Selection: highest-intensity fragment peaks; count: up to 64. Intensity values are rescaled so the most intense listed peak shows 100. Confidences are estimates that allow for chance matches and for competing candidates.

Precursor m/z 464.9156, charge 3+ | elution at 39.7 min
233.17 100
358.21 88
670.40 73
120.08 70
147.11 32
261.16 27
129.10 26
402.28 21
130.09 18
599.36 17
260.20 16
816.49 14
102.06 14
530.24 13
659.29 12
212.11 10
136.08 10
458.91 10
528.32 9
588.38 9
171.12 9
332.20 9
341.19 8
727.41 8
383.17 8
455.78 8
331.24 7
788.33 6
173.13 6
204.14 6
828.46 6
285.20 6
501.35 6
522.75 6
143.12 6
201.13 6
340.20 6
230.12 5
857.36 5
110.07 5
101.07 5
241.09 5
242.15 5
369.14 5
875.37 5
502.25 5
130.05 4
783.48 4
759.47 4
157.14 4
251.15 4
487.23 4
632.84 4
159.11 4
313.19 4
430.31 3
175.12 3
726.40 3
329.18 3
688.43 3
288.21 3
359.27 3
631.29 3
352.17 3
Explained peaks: 147.11 -> y1, 260.20 -> y2, 331.24 -> y3, 402.28 -> y4, 501.35 -> y5, 588.38 -> y6, 632.84 -> y11^2+, 129.10 -> y1-18, 130.09 -> y1-17, 828.46 -> y8-18, 383.17 -> b3-17, 530.24 -> b4-17, 659.29 -> b5-17, 788.33 -> b6-17, 875.37 -> b7-17, 487.23 -> b8-18^2+, 522.75 -> b9-18^2+, 101.07 -> a1, 458.91 -> precursor-18^3+, 242.15 -> internal VAA, 329.18 -> internal SVAA, 102.06 -> Imm-E, 120.08 -> Imm-F
Best hit: QDRFEESVAAIK
Match confidence: 0.99
Modified residues: none
Mass error: +14.7 ppm
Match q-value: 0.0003
From protein: Tetratricopeptide repeat protein (CKN69_10445, A0A5F0MC66)
Protein positions: 319-330
Species: Carnobacterium divergens
Precursor neutral mass: 1391.725 Da
Order taken from the database: D2-E6
Another precursor seems to contribute: FIAAGIPNK (2+, m/z 465.78): 261.16 -> b2, 332.20 -> b3, 358.21 -> y3, 528.32 -> y5, 599.36 -> y6, 670.40 -> b7, 783.48 -> y8

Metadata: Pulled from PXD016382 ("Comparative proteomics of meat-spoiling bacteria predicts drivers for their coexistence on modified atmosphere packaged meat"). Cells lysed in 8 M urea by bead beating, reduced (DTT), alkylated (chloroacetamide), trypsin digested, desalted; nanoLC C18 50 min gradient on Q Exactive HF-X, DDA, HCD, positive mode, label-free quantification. The peptides result from digestion with trypsin. Recorded with HCD fragmentation (instrument: Q Exactive HF-X).